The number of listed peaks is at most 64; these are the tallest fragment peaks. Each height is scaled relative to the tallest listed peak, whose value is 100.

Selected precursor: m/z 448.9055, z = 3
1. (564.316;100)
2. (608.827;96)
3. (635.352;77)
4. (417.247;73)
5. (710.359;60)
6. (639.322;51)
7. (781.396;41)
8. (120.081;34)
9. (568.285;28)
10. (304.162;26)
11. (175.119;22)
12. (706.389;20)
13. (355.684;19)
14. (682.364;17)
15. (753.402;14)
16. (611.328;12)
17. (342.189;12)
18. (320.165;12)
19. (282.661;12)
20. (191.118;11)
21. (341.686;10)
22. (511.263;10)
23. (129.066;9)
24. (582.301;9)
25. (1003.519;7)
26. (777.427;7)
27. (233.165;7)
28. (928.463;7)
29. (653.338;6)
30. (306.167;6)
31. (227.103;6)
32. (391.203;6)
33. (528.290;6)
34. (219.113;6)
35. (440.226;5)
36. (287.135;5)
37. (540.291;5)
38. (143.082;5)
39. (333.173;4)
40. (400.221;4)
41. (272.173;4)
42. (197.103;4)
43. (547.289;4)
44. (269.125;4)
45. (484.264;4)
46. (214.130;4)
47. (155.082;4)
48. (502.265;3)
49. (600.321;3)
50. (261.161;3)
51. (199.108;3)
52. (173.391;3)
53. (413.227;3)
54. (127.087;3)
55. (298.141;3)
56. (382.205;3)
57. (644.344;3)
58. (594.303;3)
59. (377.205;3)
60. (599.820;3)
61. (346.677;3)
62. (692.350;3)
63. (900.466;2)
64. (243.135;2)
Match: GAGRPEAAAFLER
How sure: very high, 99%
Theoretical neutral mass: 1343.6946 Da
Share of listed intensity explained: 91%
Bond coverage: 10 of 12
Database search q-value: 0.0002
Protein match: Carbon monoxide dehydrogenase large chain (cutL4, A0A0D8FQ56)
Organism: Ferrimicrobium acidiphilum
Precursor neutral mass: 1343.695 Da
Order not fixed by the main ion series: G3-R4, P5-E6
Peak labels:
  120.081 Imm-F
  129.066 b2
  143.082 internal AA
  175.119 y1
  191.118 internal AF-CO
  199.108 internal PE-CO
  214.130 internal GR
  219.113 internal AF
  227.103 internal PE
  233.165 internal FL-CO
  243.135 internal LE
  261.161 internal FL
  282.661 y4(2+)
  287.135 y2-NH3
  298.141 internal PEA
  304.162 y2
  320.165 b7(2+)
  342.189 b4
  346.677 b8-H2O(2+)
  355.684 b8(2+)
  391.203 b9(2+)
  400.221 y3-NH3
  417.247 y3
  440.226 internal GRPE
  502.265 y9(2+)
  540.291 a6
  547.289 y4-NH3
  564.316 y4
  568.285 b6
  599.820 y11-H2O(2+)
  600.321 y11-H2O(2+)+i
  608.827 y11(2+)
  611.328 a7
  635.352 y5
  639.322 b7
  644.344 y12(2+)
  682.364 a8
  692.350 b8-H2O
  706.389 y6
  710.359 b8
  753.402 a9
  777.427 y7
  781.396 b9
  900.466 a10
  928.463 b10
  1003.519 y9

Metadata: The material is from Ferrimicrobium acidiphilum DSM 19497. Digestion protease: trypsin. The spectra come from Orbitrap Fusion, and fragmentation was by HCD.